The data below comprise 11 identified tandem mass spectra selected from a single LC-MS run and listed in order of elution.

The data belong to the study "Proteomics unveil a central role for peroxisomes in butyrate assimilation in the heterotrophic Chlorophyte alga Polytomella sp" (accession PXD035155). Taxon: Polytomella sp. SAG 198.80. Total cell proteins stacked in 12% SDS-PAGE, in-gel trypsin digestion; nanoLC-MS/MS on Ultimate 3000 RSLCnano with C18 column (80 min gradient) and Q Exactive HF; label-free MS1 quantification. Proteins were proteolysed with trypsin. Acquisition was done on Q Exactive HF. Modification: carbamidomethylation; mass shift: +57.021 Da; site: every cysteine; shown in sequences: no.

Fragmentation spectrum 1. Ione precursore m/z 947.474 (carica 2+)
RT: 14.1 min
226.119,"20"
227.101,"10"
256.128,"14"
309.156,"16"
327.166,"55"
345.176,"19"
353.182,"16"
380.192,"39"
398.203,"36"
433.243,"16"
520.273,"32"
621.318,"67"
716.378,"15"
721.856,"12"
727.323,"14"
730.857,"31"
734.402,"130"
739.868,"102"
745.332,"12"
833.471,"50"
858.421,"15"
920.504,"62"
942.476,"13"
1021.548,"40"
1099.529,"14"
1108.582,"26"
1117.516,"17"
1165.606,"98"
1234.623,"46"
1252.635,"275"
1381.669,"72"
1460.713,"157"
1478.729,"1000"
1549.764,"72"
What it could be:
* ATATAPESGSTSVLTSANTK, 99%
Fragment annotation: 433.24: y4, 520.27: y5, 621.32: y6, 734.40: y7, 833.47: y8, 920.50: y9, 1021.55: y10, 1108.58: y11, 1165.61: y12, 1252.64: y13, 1381.67: y14, 1478.73: y15, 739.87: y15²⁺, 1549.76: y16, 345.18: b4, 1234.62: y13-H2O, 1460.71: y15-H2O, 730.86: y15-H2O²⁺, 226.12: b3-H2O, 327.17: b4-H2O, 398.20: b5-H2O, 227.10: internal-PE

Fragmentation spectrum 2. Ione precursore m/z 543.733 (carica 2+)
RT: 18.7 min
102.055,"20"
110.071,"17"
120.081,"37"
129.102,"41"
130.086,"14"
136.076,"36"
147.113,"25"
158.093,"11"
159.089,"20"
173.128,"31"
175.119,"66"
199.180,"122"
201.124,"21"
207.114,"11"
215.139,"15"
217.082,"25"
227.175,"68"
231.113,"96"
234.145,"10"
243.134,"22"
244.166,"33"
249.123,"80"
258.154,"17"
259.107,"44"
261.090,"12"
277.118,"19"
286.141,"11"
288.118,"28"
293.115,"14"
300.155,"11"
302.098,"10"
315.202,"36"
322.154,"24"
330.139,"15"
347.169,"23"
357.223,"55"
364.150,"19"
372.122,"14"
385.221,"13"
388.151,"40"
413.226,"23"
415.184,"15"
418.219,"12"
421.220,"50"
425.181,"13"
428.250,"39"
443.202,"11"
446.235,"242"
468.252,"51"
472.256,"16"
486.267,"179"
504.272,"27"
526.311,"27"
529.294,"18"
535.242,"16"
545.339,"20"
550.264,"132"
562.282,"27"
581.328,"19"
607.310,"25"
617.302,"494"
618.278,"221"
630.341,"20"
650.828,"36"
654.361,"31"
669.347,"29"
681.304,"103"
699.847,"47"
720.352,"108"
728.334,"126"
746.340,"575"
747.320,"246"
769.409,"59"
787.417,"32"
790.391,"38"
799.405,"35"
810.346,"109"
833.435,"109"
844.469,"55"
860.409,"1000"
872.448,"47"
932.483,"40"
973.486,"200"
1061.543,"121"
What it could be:
* EFEMEVM(ox)R, 90%
Fragment annotation: 175.12: y1, 322.15: y2, 421.22: y3, 550.26: y4, 681.30: y5, 810.35: y6, 277.12: b2, 158.09: y1-NH3, 258.15: y2-CH4SO, 357.22: y3-CH4SO, 486.27: y4-CH4SO, 617.30: y5-CH4SO, 259.11: b2-H2O, 388.15: b3-H2O, 102.06: a1, 249.12: a2, 120.08: Imm-F
Likely also present: IILEGDVGDR, charge 2, m/z 543.79; its peaks: 227.18: b2, 347.17: y3, 446.24: y4, 747.32: y7, 860.41: y8, 973.49: y9

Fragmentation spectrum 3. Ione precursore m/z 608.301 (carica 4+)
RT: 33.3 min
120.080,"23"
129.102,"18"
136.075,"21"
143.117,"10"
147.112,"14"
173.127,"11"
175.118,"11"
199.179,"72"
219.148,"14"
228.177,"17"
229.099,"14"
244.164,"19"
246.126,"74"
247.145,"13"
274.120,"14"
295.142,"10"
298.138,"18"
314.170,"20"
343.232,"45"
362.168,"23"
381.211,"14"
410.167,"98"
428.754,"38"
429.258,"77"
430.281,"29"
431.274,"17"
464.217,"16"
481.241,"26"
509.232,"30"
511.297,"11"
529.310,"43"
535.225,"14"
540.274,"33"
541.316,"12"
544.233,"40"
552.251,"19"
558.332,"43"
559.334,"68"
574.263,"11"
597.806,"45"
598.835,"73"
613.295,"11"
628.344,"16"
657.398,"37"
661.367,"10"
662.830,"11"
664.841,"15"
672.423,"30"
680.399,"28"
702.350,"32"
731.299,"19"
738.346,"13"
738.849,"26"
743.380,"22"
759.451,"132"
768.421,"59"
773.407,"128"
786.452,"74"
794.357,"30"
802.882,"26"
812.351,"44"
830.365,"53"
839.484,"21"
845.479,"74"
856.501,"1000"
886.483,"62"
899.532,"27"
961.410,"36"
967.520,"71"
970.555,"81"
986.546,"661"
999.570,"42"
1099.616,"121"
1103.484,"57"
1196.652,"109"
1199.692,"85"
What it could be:
* CLNYTNHTVMPEALEKWPVK, 99%
Fragment annotation: 147.11: y1, 343.23: y3, 529.31: y4, 657.40: y5, 786.45: y6, 899.53: y7, 970.56: y8, 1099.62: y9, 1196.65: y10, 598.84: y10²⁺, 274.12: b2, 1103.48: b9, 552.25: b9²⁺, 129.10: y1-H2O, 511.30: y4-H2O, 768.42: y6-H2O, 246.13: a2, 136.08: Imm-Y

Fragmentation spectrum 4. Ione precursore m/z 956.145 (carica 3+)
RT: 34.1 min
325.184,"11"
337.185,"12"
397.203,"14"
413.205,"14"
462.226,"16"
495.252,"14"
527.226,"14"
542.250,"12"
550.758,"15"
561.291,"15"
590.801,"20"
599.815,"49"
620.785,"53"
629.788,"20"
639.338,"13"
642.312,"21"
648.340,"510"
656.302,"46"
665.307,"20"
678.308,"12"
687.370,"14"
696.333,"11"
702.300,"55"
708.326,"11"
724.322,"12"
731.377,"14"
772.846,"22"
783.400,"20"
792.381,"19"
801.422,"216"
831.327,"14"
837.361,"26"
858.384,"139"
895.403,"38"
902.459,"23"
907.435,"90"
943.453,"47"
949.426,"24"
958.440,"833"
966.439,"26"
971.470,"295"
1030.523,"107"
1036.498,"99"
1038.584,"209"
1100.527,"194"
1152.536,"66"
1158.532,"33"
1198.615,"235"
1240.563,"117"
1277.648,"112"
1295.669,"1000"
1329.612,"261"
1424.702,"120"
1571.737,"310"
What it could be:
* KGEQSGDVGIEGTAIEPPAAGTPSLDELK, 90%
Fragment annotation: 801.42: y7, 902.46: y8, 1030.52: y10, 1198.62: y12, 599.82: y12²⁺, 1295.67: y13, 648.34: y13²⁺, 1424.70: y14, 702.30: b7, 858.38: b9, 971.47: b10, 1100.53: b11, 550.76: b11²⁺, 629.79: b13²⁺, 1329.61: b14, 665.31: b14²⁺, 1571.74: b16, 783.40: y7-H2O, 590.80: y12-H2O²⁺, 1277.65: y13-H2O, 639.34: y13-H2O²⁺, 542.25: b11-NH3²⁺, 1240.56: b13-H2O, 620.79: b13-H2O²⁺, 656.30: b14-H2O²⁺, 337.19: internal-PPAA, 495.25: internal-PPAAGT

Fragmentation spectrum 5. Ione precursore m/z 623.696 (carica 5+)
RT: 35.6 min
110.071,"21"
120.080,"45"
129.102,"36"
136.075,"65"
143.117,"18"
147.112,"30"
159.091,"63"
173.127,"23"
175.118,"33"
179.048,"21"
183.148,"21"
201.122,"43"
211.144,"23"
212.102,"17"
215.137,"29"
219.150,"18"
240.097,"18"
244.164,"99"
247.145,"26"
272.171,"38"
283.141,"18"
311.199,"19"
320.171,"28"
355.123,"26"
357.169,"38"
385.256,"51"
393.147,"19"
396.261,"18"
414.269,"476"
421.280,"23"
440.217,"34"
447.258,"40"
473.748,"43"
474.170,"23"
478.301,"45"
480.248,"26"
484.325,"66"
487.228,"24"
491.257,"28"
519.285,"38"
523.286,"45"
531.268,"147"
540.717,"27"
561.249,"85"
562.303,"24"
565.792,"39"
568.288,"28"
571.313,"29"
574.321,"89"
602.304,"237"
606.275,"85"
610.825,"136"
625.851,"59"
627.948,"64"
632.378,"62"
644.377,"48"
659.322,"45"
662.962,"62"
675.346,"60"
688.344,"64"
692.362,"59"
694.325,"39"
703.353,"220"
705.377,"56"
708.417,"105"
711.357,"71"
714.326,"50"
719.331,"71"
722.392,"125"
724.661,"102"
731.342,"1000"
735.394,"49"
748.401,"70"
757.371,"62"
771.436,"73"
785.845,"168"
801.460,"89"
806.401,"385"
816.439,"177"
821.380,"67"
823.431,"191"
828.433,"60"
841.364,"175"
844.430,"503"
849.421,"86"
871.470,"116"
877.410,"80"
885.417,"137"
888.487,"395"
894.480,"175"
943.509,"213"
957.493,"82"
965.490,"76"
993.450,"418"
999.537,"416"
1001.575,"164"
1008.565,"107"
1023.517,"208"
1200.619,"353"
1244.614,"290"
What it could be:
* RYPNAEIVWSQEEHMNMGAYSHVLPR, 99%
Fragment annotation: 175.12: y1, 272.17: y2, 385.26: y3, 484.33: y4, 311.20: y5²⁺, 708.42: y6, 871.47: y7, 999.54: y9, 565.79: y10²⁺, 1244.61: y11, 688.34: y12²⁺, 821.38: y14²⁺, 993.45: y17²⁺, 724.66: y18³⁺, 320.17: b2, 531.27: b4, 602.30: b5, 731.34: b6, 844.43: b7, 943.51: b8, 491.26: y9-H2O²⁺, 714.33: b6-NH3, 357.17: b6-H2O²⁺, 703.35: a6, 816.44: a7, 183.15: internal-LP-CO, 211.14: internal-LP, 212.10: internal-PN, 283.14: internal-PNA, 487.23: internal-YSHV, 110.07: Imm-H, 136.08: Imm-Y, 159.09: Imm-W

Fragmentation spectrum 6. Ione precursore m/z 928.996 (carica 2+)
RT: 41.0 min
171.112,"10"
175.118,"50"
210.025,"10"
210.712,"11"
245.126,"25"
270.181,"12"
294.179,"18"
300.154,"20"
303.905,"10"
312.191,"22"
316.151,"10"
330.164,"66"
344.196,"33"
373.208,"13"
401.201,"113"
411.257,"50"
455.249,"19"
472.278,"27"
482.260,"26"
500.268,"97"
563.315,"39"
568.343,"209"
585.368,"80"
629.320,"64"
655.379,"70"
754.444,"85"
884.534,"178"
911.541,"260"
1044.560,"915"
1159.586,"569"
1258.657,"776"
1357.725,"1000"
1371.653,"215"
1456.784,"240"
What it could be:
* TDLAVVVDGPVVESTISR, 90%
Fragment annotation: 175.12: y1, 563.32: y5, 1044.56: y10, 1159.59: y11, 1258.66: y12, 1357.73: y13, 1456.78: y14, 330.16: b3, 401.20: b4, 500.27: b5, 482.26: b5-H2O, 373.21: a4, 171.11: internal-AV, 270.18: internal-AVV, 300.15: internal-DLA, 316.15: internal-VES

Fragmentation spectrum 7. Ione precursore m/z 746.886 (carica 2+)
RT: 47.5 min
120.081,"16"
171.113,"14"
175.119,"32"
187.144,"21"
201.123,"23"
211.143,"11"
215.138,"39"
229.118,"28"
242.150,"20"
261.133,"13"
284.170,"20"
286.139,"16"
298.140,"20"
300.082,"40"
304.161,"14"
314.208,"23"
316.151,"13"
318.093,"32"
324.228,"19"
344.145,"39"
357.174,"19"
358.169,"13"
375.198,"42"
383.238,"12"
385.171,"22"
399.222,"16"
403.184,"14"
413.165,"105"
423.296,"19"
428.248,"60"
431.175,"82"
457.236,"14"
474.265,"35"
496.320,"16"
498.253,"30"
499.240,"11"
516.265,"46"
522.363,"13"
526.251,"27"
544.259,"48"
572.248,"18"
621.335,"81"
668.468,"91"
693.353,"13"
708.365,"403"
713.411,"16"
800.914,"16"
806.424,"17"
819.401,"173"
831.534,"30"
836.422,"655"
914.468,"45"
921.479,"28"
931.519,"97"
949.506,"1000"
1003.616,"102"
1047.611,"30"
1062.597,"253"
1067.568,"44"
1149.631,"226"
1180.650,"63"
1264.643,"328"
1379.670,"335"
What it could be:
* IDDSLLQSFVAER, 99%
Fragment annotation: 175.12: y1, 304.16: y2, 375.20: y3, 474.27: y4, 621.34: y5, 708.37: y6, 836.42: y7, 949.51: y8, 1062.60: y9, 1149.63: y10, 1264.64: y11, 1379.67: y12, 229.12: b2, 344.15: b3, 431.18: b4, 544.26: b5, 358.17: y3-NH3, 457.24: y4-NH3, 819.40: y7-NH3, 413.17: b4-H2O, 526.25: b5-H2O, 201.12: a2, 316.15: a3, 403.18: a4, 516.27: a5, 171.11: internal-VA, 242.15: internal-LQ, 300.08: internal-DDS-H2O, 314.21: internal-SLL, 318.09: internal-DDS, 120.08: Imm-F

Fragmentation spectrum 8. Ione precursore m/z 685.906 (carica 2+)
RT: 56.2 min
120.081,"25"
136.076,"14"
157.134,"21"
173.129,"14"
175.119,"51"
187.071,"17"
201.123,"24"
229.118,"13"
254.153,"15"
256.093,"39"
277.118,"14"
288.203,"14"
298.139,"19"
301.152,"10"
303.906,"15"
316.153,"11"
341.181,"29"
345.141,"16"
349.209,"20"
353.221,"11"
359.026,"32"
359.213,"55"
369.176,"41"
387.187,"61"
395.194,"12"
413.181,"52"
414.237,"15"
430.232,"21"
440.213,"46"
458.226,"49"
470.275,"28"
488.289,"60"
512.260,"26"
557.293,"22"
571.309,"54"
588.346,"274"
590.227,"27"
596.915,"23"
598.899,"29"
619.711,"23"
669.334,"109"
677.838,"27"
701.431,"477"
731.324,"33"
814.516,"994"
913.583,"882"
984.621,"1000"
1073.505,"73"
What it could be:
* ADSLAVLLTQAIR, 99%
Fragment annotation: 175.12: y1, 288.20: y2, 588.35: y5, 701.43: y6, 814.52: y7, 913.58: y8, 984.62: y9, 187.07: b2, 387.19: b4, 458.23: b5, 557.29: b6, 470.28: y4-NH3, 256.09: b3-H2O, 369.18: b4-H2O, 440.21: b5-H2O, 430.23: a5, 173.13: internal-SL-CO, 201.12: internal-SL, 298.14: internal-DSL-H2O, 301.15: internal-TQA, 316.15: internal-DSL, 414.24: internal-LTQA

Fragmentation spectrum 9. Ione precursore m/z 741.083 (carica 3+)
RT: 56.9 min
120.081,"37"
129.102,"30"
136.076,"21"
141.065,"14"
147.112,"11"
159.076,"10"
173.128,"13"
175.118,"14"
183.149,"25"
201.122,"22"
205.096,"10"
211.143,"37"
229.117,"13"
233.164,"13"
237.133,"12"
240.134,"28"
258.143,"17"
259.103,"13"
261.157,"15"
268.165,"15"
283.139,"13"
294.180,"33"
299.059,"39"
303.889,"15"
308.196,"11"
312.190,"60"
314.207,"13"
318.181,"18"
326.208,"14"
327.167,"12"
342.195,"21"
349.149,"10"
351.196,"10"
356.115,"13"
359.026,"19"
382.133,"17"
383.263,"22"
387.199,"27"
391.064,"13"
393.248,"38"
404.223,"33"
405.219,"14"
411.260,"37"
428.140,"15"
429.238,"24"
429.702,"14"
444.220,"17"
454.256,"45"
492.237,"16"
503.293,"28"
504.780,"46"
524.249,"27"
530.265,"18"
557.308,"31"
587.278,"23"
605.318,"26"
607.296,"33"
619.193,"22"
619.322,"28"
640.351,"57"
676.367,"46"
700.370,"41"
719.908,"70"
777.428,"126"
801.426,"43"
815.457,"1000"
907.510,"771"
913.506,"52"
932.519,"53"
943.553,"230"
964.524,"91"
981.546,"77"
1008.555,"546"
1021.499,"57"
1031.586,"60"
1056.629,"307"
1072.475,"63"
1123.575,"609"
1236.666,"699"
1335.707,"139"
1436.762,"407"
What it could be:
* GSLFGLPLTVIDTPGLHVAASR, 99%
Fragment annotation: 175.12: y1, 404.22: y4, 503.29: y5, 640.35: y6, 907.51: y9, 454.26: y9²⁺, 1008.56: y10, 504.78: y10²⁺, 1123.58: y11, 1236.67: y12, 1436.76: y14, 258.14: b3, 405.22: b4, 815.46: y16-NH3²⁺, 240.13: b3-H2O, 387.20: b4-H2O, 444.22: b5-H2O, 557.31: b6-H2O, 141.07: internal-AS-H2O, 159.08: internal-AS, 173.13: internal-SL-CO, 183.15: internal-LP-CO, 201.12: internal-SL, 205.10: internal-FG, 211.14: internal-LP, 229.12: internal-ID, 233.16: internal-LF-CO, 237.13: internal-HV, 261.16: internal-LF, 268.17: internal-GLP, 294.18: internal-PLT-H2O, 312.19: internal-PLT, 314.21: internal-LTV, 318.18: internal-LFG, 411.26: internal-PLTV, 120.08: Imm-F

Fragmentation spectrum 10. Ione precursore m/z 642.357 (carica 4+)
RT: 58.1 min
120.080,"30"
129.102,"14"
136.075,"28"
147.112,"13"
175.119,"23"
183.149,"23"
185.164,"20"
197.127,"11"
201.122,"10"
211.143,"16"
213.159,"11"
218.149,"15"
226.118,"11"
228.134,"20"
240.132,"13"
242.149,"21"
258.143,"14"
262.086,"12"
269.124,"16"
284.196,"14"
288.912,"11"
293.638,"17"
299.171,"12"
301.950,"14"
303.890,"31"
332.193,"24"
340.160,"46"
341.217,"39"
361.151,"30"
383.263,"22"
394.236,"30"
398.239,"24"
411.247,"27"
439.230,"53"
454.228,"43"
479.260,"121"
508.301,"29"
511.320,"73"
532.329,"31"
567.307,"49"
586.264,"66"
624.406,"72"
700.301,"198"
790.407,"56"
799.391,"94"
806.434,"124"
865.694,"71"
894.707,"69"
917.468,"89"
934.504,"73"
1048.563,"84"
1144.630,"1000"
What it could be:
* LVQIGIPGGGAVM(ox)NVPLQDLVFGQK, 90%
Fragment annotation: 147.11: y1, 332.19: y3, 479.26: y4, 240.13: y4²⁺, 806.43: y7, 1144.63: y10, 213.16: b2, 341.22: b3, 511.32: b5, 624.41: b6, 129.10: y1-H2O, 258.14: y2-NH3, 917.47: y8-NH3, 185.16: a2, 183.15: internal-IP-CO, 197.13: internal-VP, 211.14: internal-IP, 228.13: internal-VQ, 242.15: internal-QI, 262.09: internal-M(ox)N, 269.12: internal-PGGG, 284.20: internal-IGI, 299.17: internal-QIG, 340.16: internal-PGGGA, 361.15: internal-VM(ox)N, 398.24: internal-VQIG, 439.23: internal-PGGGAV, 454.23: internal-PLQD, 567.31: internal-PLQDL, 120.08: Imm-F

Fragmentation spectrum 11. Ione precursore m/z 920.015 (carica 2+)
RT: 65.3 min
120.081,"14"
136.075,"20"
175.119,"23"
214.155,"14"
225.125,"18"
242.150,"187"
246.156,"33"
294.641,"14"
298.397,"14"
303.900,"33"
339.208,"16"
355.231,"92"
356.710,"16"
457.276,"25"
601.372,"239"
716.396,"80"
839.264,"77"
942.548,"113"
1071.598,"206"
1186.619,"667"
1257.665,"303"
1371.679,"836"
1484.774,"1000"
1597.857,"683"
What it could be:
* IQILNADELLDLLEAR, 99%
Fragment annotation: 175.12: y1, 246.16: y2, 601.37: y5, 716.40: y6, 942.55: y8, 1071.60: y9, 1186.62: y10, 1257.67: y11, 1484.77: y13, 1597.86: y14, 242.15: b2, 355.23: b3, 225.13: b2-NH3, 214.16: a2